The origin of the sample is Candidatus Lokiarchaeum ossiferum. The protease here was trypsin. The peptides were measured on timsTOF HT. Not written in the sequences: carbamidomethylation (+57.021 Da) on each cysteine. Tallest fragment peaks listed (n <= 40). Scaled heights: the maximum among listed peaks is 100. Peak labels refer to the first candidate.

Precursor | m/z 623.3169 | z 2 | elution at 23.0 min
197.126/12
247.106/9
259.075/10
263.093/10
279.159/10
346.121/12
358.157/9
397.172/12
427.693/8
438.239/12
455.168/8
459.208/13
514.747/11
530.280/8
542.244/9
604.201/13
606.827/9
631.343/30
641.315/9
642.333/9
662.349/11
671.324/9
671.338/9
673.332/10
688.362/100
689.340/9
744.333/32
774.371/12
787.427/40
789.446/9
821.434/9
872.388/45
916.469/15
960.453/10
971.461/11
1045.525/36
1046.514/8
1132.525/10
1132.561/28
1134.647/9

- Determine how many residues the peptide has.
  11 residues in total.

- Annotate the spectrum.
  y6 at 688.362 | b8 at 872.388 | y7 at 787.427 | y9 at 1045.525 | b7 at 744.333 | y5 at 631.343 | y10 at 1132.561 | y8 at 916.469 | b4 at 459.208 | int(SEE) at 346.121 | y9-NH3++ at 514.747 | y6-NH3 at 671.338

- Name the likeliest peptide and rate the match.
  ISEEVGEQQVK
How sure: 99%

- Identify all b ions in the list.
  b4, b7 and b8.